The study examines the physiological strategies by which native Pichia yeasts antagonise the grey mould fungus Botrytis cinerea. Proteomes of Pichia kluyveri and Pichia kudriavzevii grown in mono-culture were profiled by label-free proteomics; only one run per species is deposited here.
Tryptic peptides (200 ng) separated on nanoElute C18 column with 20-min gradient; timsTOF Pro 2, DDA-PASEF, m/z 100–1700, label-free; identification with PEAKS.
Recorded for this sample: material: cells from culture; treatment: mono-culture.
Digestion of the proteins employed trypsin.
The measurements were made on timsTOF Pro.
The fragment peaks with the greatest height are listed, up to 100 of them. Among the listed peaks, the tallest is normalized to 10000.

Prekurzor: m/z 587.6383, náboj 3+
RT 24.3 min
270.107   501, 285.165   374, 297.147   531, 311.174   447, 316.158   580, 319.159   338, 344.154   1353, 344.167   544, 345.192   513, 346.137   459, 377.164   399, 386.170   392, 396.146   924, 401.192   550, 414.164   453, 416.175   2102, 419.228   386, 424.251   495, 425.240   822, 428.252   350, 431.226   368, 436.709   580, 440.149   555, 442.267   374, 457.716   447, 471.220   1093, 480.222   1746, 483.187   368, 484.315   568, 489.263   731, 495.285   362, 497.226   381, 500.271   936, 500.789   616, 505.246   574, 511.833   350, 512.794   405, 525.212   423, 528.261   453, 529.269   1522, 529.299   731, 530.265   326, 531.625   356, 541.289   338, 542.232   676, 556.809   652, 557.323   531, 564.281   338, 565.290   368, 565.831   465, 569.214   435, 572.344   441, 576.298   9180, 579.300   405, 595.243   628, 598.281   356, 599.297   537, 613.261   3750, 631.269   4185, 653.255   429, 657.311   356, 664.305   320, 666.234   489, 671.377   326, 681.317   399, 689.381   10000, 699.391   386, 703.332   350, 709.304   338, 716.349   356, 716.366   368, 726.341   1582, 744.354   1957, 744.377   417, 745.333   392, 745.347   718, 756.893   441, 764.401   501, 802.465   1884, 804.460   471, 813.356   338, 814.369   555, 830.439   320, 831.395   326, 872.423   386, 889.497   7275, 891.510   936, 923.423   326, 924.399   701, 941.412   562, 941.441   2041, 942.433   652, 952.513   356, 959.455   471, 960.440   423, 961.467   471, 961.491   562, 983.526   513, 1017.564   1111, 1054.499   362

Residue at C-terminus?
K, that is, lysine.

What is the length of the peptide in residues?
The peptide has 17 residues.

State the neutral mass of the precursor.
Mass (neutral) 1759.893 Da, computed as (m/z − 1.00728) × 3.

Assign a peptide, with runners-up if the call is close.
SQQSEAIQSIISAVGDK
Posterior probability: 0.99

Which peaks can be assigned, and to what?
316.158 is a3 | 319.159 is y3 | 344.154 is b3 | 345.192 is y7++ | 414.164 is b4-NH3 | 416.175 is internal-QSEA | 442.267 is internal-IQSI | 489.263 is y5 | 500.271 is y10-H2O++ | 556.809 is y11-H2O++ | 565.831 is y11++ | 576.298 is y6 | 613.261 is b6-H2O | 631.269 is b6 | 671.377 is y7-H2O | 689.381 is y7 | 726.341 is b7-H2O | 744.354 is b7 | 764.401 is y15-H2O++ | 802.465 is y8 | 872.423 is b8 | 889.497 is y9 | 941.441 is b9-H2O | 942.433 is b9-NH3 | 959.455 is b9 | 1017.564 is y10 | 1054.499 is b10-H2O

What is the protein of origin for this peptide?
Family 17 glucosidase (DAPK24_011170, A0AAV5R0K2, Pichia kluyveri), residues 368 to 384.

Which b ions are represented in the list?
b3, b6, b7, b8 and b9.